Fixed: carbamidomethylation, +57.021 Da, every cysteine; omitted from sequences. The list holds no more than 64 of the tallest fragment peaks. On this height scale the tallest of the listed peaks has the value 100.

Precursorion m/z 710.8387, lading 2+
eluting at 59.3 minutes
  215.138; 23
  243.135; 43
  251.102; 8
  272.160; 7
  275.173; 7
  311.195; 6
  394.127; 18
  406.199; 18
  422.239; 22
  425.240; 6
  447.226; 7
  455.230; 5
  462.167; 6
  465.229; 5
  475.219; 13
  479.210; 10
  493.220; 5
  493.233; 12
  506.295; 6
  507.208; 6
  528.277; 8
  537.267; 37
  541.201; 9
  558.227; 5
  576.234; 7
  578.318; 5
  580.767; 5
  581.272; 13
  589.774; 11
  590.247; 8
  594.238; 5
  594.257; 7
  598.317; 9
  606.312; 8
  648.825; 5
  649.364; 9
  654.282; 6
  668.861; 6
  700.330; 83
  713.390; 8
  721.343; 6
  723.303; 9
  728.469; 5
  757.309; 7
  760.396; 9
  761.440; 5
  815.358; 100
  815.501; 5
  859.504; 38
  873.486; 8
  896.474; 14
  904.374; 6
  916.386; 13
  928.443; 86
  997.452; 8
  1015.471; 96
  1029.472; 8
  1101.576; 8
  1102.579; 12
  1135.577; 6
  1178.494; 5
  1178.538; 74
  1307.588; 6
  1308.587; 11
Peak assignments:
275.17 y2 +QK
422.24 y3 +F
537.27 y4 +D
700.33 y5 +Y
815.36 y6 +D
928.44 y7 +L
1015.47 y8 +S
1178.54 y9 +Y
589.77 y9++
1307.59 y10 +E
654.28 y10++
243.14 b2 +LE
406.20 b3 +Y
493.23 b4 +S
606.31 b5 +L
721.34 b6 +D
997.45 y8-H2O
580.77 y9-H2O++
475.22 b4-H2O
215.14 a2
578.32 a5
251.10 internal-YS
394.13 internal-DYD
507.21 internal-LDYD
Candidate: LEYSLDYDFQK, probability 0.65; IEYSIDYDFQK, probability 0.35
Neutral mass: 1419.663 Da

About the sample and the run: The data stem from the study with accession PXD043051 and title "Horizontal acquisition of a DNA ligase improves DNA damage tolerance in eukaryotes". Organism(s): Adineta vaga. The sample: material: whole animal soluble protein extract. Digest: trypsin. MS instrument: timsTOF Pro.